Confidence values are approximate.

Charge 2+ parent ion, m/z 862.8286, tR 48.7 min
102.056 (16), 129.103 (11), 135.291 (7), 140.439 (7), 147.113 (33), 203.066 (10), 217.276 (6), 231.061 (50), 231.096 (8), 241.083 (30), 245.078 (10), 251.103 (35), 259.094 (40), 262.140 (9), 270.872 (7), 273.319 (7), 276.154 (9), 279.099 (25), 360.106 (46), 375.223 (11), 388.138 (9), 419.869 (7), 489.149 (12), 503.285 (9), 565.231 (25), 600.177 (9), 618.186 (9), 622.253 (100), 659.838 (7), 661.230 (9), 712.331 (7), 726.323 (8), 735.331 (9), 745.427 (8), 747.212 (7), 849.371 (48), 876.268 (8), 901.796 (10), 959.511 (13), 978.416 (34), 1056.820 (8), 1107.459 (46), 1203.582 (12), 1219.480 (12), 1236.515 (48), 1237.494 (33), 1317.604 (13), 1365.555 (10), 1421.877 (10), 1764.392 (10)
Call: DDEEEEENIGC(cam)EEK (99%)
PTMs: carbamidomethylation on C11; Chemical formula: C66H101N17O35S; Error: +3.5 ppm; Intensity explained: 69%; From protein: Golgi resident protein GCP60 (ACBD3, Q9H3P7); Protein positions: 453-466; Organism: Homo sapiens; Precursor neutral mass: 1723.643 Da; Residues the ladder does not order: C11-E12
Annotated peaks: 147.113 = y1 +K | 276.154 = y2 +E | 565.231 = y4 +C(cam)E | 622.253 = y5 +G | 735.331 = y6 +I | 849.371 = y7 +N | 978.416 = y8 +E | 1107.459 = y9 +E | 1236.515 = y10 +E | 1365.555 = y11 +E | 231.061 = b2 +DD | 360.106 = b3 +E | 489.149 = b4 +E | 618.186 = b5 +E | 876.268 = b7 +EE | 129.103 = y1-H2O | 1219.480 = y10-NH3 | 600.177 = b5-H2O | 203.066 = a2 | 231.096 = internal EE-CO | 241.083 = internal EE-H2O | 245.078 = internal DE | 259.094 = internal EE | 388.138 = internal EEE | 102.056 = imm. E

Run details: Taxonomy: Homo sapiens. The sample: material: cell line. Fragmentation used: HCD.